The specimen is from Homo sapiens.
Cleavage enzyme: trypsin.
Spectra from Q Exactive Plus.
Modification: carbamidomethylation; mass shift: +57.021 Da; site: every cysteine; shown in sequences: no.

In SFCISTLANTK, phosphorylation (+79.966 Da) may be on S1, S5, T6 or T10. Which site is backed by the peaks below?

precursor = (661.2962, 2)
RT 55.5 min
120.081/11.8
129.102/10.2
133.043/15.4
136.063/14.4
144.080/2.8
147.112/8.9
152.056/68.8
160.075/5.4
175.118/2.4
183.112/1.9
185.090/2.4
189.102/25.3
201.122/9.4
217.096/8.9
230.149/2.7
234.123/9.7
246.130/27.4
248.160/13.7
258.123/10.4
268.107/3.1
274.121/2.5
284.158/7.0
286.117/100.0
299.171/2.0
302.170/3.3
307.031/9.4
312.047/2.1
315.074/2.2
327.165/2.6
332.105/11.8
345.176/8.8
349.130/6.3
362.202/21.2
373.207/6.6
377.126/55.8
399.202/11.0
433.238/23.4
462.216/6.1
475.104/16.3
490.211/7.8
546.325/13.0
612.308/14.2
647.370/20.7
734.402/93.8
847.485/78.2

Site assignment: S1 (S(+79.97)FCISTLANTK). Evidence: b3 at 475.104, y7 at 734.402 and y8 at 847.485. Fits S1. Does not fit S5. Placement on S1 fits y6 at 647.370, y7 at 734.402 and y8 at 847.485; placement on T6 does not. The assignment to S1 agrees with y4 at 433.238, y7 at 734.402 and y8 at 847.485, while the assignment to T10 does not.

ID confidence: near certain
Peak annotations: 147.112 -> y1, 248.160 -> y2, 362.202 -> y3, 433.238 -> y4, 546.325 -> y5, 647.370 -> y6, 734.402 -> y7, 847.485 -> y8, 315.074 -> b2, 475.104 -> b3, 129.102 -> y1-H2O, 230.149 -> y2-H2O, 345.176 -> y3-NH3, 217.096 -> b2-H3PO4, 377.126 -> b3-H3PO4, 490.211 -> b4-H3PO4, 612.308 -> prec-H3PO4^2, 183.112 -> int. IS-H2O, 201.122 -> int. IS, 274.121 -> int. CI, 284.158 -> int. IST-H2O, 299.171 -> int. LAN, 302.170 -> int. IST, 373.207 -> int. STLA, 120.081 -> Imm-F, 133.043 -> Imm-C(cam)